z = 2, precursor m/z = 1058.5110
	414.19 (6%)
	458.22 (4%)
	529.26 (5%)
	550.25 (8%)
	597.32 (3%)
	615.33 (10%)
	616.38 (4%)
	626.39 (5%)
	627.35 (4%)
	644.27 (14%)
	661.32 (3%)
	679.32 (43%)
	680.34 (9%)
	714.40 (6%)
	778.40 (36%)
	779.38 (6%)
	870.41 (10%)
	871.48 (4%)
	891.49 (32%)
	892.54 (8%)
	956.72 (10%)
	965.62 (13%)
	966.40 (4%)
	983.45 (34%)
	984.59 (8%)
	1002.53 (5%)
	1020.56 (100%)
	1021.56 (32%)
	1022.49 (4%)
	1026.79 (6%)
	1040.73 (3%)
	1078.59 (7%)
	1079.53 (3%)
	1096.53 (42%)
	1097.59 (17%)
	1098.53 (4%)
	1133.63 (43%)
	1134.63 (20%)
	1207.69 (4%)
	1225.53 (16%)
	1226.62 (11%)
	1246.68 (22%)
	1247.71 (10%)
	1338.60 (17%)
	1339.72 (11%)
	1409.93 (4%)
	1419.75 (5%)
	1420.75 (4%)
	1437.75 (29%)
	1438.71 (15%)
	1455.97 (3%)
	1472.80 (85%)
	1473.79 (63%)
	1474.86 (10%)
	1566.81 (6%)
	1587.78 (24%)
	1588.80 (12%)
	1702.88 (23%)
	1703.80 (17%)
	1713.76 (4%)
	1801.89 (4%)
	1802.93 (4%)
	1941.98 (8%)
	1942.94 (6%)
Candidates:
1. ADQVDDPELIELVEM(+15.99)EVR (99%)
Mods: oxidation on M15 | Chemical formula: C89H146N22O35S | Precursor mass error: +1.5 ppm | Matched intensity: 93% | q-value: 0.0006 | Source protein: Elongation factor Tu (tuf, G0VNG4) | Species: Megasphaera elsdenii | Order taken from the database: A1-D2, P7-E8, E16-V17
Marked peaks: 550.25 [y4]; 679.32 [y5]; 778.40 [y6]; 891.49 [y7]; 1020.56 [y8]; 1133.63 [y9]; 1246.68 [y10]; 1472.80 [y12]; 1587.78 [y13]; 1702.88 [y14]; 1801.89 [y15]; 965.62 [y16++]; 414.19 [b4]; 529.26 [b5]; 644.27 [b6]; 870.41 [b8]; 983.45 [b9]; 1096.53 [b10]; 1225.53 [b11]; 1338.60 [b12]; 1437.75 [b13]; 1566.81 [b14]; 1713.76 [b15]; 1941.98 [b17]; 661.32 [y5-H2O]; 1002.53 [y8-H2O]; 956.72 [y16-H2O++]; 626.39 [b6-H2O]; 1078.59 [b10-H2O]; 1207.69 [b11-H2O]; 1419.75 [b13-H2O]; 615.33 [y10-H2O++ or y10-NH3++]; 680.34 [y5 isotope]; 779.38 [y6 isotope]; 871.48 [b8 isotope]; 892.54 [y7 isotope]; 984.59 [b9 isotope]; 1021.56 [y8 isotope]; 1097.59 [b10 isotope]; 1134.63 [y9 isotope]; 1226.62 [b11 isotope]; 1247.71 [y10 isotope]; 1339.72 [b12 isotope]; 1438.71 [b13 isotope]; 1473.79 [y12 isotope]; 1588.80 [y13 isotope]; 1703.80 [y14 isotope]; 1802.93 [y15 isotope]; 1942.94 [b17 isotope]

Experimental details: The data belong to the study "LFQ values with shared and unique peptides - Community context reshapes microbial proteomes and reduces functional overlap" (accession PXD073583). The sample: medium: YCFA medium. Proteolytic enzyme: trypsin. Fragmentation method: CID. MS2 resolution: low (0.5 m/z tolerance).